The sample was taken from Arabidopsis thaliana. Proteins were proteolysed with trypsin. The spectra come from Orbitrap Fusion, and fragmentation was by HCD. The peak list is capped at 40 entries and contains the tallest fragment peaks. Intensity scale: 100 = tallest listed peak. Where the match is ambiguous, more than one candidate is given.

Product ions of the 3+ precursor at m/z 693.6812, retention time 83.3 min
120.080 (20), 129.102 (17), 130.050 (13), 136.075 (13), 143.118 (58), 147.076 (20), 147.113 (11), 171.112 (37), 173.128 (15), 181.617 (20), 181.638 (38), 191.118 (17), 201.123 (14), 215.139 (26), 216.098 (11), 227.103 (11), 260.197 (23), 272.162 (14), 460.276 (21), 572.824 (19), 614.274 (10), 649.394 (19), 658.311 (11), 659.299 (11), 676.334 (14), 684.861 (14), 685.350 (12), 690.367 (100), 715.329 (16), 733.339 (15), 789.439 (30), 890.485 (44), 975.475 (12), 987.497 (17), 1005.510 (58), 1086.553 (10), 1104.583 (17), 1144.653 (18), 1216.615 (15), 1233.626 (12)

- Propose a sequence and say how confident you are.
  {"AVTTDTSGIEVDTVTEAELK": "99%"}

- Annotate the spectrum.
  690.367 is y6, 1005.510 is y9, 143.118 is a2, 890.485 is y8, 171.112 is b2, 789.439 is y7, 260.197 is y2, 460.276 is y4, 987.497 is y9-18, 1104.583 is y10, 129.102 is y1-18, 715.329 is b8-18, 173.128 is internal VT-28, 733.339 is b8, 1216.615 is y11-17, 201.123 is internal VT, 272.162 is b3, 975.475 is b10, 1233.626 is y11, 658.311 is b7-18, 147.113 is y1, 1086.553 is y10-18